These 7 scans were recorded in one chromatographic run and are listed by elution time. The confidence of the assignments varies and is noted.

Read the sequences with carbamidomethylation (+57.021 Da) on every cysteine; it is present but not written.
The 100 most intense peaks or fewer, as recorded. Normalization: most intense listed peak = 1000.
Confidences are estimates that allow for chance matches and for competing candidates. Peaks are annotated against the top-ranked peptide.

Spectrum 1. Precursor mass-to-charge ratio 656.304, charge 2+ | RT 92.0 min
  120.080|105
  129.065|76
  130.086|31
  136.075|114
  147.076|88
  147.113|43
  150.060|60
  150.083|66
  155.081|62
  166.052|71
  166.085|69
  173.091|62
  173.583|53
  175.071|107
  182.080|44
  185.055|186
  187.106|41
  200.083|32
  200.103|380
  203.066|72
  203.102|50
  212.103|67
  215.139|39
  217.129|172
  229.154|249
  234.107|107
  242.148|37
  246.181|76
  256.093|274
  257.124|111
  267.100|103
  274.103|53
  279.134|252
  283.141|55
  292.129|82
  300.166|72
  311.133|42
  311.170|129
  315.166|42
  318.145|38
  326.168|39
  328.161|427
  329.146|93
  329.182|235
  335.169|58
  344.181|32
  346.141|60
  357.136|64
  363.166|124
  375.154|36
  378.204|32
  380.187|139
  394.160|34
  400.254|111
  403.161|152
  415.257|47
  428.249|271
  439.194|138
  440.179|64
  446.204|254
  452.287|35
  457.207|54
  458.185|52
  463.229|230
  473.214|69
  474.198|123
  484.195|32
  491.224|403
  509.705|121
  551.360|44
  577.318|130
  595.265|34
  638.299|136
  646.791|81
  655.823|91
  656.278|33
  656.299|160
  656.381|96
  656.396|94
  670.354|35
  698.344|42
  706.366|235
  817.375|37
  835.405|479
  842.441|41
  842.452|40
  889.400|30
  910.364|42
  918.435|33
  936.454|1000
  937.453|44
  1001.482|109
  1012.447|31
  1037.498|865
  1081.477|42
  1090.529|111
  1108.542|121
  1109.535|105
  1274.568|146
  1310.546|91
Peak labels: 147.113 -> y1; 246.181 -> y2; 577.318 -> y5; 706.366 -> y6; 835.405 -> y7; 936.454 -> y8; 1037.498 -> y9; 1108.542 -> y10; 203.066 -> b2; 274.103 -> b3; 375.154 -> b4; 130.086 -> y1-17; 229.154 -> y2-17; 918.435 -> y8-18; 1090.529 -> y10-18; 185.055 -> b2-18; 256.093 -> b3-18; 357.136 -> b4-18; 458.185 -> b5-18; 175.071 -> a2; 646.791 -> prec-18^2+; 937.453 -> y8 isotope; 1109.535 -> y10 isotope
Peptide matches:
  DSATTEETTEVK via the M+1 peak [99%]
Formula: C52H87N13O26
Monoisotopic mass: 1309.5885 Da
Cleavages seen: 8 of 11

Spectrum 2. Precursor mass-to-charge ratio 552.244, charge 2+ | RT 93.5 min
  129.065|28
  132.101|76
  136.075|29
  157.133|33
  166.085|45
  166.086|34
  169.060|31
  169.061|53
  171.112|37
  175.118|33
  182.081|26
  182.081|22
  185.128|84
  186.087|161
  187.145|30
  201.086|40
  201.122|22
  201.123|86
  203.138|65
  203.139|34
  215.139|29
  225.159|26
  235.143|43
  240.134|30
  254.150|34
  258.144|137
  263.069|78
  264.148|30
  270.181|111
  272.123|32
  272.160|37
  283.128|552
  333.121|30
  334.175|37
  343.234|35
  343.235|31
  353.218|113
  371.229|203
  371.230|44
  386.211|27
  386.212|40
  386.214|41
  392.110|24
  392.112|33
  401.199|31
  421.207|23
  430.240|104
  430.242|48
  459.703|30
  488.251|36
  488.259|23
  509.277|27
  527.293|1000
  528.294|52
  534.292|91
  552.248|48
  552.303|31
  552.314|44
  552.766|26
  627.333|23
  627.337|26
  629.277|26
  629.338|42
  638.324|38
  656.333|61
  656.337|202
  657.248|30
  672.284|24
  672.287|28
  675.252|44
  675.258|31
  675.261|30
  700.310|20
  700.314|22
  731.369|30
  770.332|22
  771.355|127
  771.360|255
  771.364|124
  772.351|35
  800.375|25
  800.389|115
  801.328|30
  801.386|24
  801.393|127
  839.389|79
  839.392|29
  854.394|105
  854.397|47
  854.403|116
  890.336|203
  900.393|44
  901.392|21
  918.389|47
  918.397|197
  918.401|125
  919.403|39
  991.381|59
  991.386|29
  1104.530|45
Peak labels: 175.118 -> y1; 430.240 -> y4; 527.293 -> y5; 264.148 -> y5^2+; 656.337 -> y6; 771.364 -> y7; 918.397 -> y8; 459.703 -> y8^2+; 186.087 -> b2; 333.121 -> b3; 509.277 -> y5-18; 638.324 -> y6-18; 854.397 -> y8-64; 900.393 -> y8-18; 169.061 -> b2-17; 392.112 -> internal-M(+15.99)DE; 528.294 -> y5 isotope; 901.392 -> y8-18 isotope; 919.403 -> y8 isotope
Peptide matches:
  GQM(+15.99)DEPPGTR [99%]
Formula: C43H70N14O18S
Monoisotopic mass: 1102.4713 Da
Cleavages seen: 6 of 9
Peptide ends: one end was not made by the enzyme

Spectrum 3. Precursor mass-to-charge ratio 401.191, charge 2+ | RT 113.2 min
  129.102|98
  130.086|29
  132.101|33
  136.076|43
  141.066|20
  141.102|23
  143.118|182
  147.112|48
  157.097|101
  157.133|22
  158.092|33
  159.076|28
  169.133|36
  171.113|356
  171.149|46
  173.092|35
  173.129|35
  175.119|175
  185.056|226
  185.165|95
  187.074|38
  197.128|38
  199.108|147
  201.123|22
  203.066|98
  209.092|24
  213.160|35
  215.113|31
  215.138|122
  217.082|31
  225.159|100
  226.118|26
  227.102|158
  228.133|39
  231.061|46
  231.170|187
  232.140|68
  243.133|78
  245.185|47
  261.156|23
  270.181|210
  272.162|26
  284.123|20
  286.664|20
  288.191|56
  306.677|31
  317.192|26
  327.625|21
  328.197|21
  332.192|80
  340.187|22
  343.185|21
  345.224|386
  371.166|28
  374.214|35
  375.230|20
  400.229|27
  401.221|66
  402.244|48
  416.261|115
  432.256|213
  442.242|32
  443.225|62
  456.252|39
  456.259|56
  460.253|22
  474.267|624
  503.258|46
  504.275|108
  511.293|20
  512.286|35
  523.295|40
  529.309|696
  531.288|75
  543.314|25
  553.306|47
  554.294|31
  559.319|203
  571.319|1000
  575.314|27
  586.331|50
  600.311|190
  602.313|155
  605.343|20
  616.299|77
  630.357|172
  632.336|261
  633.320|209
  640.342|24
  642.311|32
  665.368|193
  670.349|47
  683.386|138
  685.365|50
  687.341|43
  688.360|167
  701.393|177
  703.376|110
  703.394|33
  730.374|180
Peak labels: 175.119 -> y1; 232.140 -> y2; 345.224 -> y3; 474.267 -> y4; 571.319 -> y5; 231.061 -> b2; 158.092 -> y1-17; 215.113 -> y2-17; 328.197 -> y3-17; 456.259 -> y4-18; 553.306 -> y5-18; 554.294 -> y5-17; 203.066 -> a2; 340.187 -> internal-PEL
Peptide matches:
  DDPELGR [99%]
Formula: C32H52N10O14
Monoisotopic mass: 800.3664 Da
Cleavages seen: 5 of 6
Peptide ends: one end was not made by the enzyme

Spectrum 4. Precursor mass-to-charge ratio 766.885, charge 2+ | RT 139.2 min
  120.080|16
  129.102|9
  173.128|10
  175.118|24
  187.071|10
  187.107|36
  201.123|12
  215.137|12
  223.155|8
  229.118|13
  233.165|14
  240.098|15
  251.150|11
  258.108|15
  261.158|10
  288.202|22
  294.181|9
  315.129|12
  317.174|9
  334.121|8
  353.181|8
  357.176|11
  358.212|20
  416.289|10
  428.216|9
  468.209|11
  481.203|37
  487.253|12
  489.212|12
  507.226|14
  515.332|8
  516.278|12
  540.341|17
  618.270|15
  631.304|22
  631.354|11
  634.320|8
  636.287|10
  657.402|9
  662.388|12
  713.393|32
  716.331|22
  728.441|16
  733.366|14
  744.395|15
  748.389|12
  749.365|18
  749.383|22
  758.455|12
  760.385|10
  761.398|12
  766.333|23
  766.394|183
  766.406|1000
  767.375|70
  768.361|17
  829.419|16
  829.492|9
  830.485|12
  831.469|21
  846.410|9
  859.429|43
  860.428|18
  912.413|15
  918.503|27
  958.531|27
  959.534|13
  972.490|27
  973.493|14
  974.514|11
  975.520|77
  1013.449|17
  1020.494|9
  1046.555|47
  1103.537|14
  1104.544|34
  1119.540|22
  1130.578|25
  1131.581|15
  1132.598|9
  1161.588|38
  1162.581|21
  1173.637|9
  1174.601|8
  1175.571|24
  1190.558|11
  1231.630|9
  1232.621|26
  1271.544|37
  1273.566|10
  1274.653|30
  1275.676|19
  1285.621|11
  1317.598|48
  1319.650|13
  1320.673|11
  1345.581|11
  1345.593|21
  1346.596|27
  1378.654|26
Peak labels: 175.118 -> y1; 288.202 -> y2; 631.354 -> y5; 831.469 -> y7; 918.503 -> y8; 975.520 -> y9; 1046.555 -> y10; 1161.588 -> y11; 1274.653 -> y12; 258.108 -> b2; 358.212 -> y3-17; 240.098 -> b2-18; 353.181 -> b3-18; 468.209 -> b4-18; 357.176 -> internal-QLD; 428.216 -> internal-QLDA; 1162.581 -> y11 isotope
Peptide matches:
  EQLDAGSSLQQSLR via the M+1 peak [90%]
Formula: C62H106N20O25
Monoisotopic mass: 1530.7638 Da
Cleavages seen: 9 of 13

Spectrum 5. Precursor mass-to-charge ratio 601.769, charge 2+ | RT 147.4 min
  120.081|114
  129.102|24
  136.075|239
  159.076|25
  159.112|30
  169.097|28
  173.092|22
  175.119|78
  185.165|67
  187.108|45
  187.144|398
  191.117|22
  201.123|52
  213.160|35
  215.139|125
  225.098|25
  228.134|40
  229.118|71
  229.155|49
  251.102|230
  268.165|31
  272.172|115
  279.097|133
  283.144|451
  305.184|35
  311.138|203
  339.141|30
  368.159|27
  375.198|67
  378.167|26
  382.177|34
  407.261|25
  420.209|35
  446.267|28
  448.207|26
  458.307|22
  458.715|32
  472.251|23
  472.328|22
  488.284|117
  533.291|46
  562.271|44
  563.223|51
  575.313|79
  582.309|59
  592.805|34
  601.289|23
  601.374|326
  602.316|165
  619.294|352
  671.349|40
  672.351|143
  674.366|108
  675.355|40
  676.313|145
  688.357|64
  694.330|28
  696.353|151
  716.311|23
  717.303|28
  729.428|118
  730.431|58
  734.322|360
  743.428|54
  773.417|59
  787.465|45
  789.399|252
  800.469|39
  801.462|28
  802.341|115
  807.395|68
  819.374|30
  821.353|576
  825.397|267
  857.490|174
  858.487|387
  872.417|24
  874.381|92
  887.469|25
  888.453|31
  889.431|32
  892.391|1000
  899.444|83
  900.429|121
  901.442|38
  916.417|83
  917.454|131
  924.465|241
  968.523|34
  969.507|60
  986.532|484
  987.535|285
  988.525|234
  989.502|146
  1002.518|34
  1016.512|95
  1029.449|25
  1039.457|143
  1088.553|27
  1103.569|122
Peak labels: none
Peptide matches: unknown

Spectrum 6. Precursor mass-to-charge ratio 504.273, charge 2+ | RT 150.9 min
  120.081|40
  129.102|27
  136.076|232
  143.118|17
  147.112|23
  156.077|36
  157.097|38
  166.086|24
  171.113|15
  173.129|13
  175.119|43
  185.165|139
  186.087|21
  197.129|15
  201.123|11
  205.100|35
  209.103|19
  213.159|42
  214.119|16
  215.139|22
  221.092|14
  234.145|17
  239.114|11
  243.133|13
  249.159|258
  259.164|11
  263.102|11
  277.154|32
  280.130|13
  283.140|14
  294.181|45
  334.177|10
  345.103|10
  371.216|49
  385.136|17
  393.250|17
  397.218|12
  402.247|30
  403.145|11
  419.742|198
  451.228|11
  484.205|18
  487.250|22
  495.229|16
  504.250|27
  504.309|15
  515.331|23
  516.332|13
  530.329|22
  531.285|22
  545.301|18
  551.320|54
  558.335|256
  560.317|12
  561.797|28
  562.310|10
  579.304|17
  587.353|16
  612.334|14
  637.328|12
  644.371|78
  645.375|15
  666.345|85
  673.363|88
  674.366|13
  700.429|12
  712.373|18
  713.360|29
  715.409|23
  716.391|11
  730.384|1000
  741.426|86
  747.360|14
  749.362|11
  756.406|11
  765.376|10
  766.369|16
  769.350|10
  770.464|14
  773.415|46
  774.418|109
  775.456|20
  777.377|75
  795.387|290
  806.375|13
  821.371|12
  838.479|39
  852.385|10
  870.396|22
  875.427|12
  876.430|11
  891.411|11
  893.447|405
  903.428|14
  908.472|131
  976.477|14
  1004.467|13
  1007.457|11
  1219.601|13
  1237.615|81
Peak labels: 175.119 -> y1; 558.335 -> y5; 673.363 -> y6; 730.384 -> y7; 893.447 -> y8; 277.154 -> b2; 334.177 -> b3; 712.373 -> y7-18; 713.360 -> y7-17; 249.159 -> a2; 143.118 -> internal-GL-28; 171.113 -> internal-GL; 214.119 -> internal-NV; 221.092 -> internal-YG; 136.076 -> imm(Y); 674.366 -> y6 isotope
Peptide matches:
  LYGDGLNVR via the M+1 peak [99%]
Formula: C44H71N13O14
Monoisotopic mass: 1005.5243 Da
Cleavages seen: 5 of 8

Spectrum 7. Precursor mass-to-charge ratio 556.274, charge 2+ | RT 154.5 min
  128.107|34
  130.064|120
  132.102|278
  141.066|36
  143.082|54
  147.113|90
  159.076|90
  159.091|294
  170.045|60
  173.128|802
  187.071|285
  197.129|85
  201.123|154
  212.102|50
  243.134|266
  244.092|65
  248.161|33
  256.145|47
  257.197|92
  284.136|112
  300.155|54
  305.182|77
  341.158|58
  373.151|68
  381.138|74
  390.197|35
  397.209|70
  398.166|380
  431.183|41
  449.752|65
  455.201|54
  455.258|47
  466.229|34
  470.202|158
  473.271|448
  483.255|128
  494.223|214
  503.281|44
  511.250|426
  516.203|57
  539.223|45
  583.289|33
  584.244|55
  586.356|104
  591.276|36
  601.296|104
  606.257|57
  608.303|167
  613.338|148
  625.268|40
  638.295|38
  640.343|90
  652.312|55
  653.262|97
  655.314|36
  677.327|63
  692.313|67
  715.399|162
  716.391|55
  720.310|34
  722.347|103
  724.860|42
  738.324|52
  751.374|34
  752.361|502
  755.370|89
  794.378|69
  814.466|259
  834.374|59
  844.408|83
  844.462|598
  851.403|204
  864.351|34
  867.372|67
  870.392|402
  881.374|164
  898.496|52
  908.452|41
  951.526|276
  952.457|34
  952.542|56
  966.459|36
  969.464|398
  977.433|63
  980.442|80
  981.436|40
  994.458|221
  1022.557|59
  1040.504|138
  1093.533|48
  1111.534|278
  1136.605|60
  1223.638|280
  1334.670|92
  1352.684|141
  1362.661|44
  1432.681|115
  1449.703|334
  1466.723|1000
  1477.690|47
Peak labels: 147.113 -> y1; 390.197 -> y3; 503.281 -> y4; 640.343 -> y5; 755.370 -> y6; 870.392 -> y7; 969.464 -> y8; 1040.504 -> y9; 143.082 -> b2; 722.347 -> b7; 1111.534 -> prec
Peptide matches:
  AAVDDHLNEK [90%]
Formula: C46H74N14O18
Monoisotopic mass: 1110.5306 Da
Cleavages seen: 8 of 9
Peptide ends: one end was not made by the enzyme

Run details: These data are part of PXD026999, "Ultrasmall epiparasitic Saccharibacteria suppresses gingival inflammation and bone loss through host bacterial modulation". Taxonomy: Schaalia odontolytica. Sample conditions: material: cell wall; medium: brain heart infusion (BHI) broth; time: 24 h growth; extract: mutanolysin-released cell wall proteins. The digest was prepared with trypsin. The instrument was Orbitrap Fusion.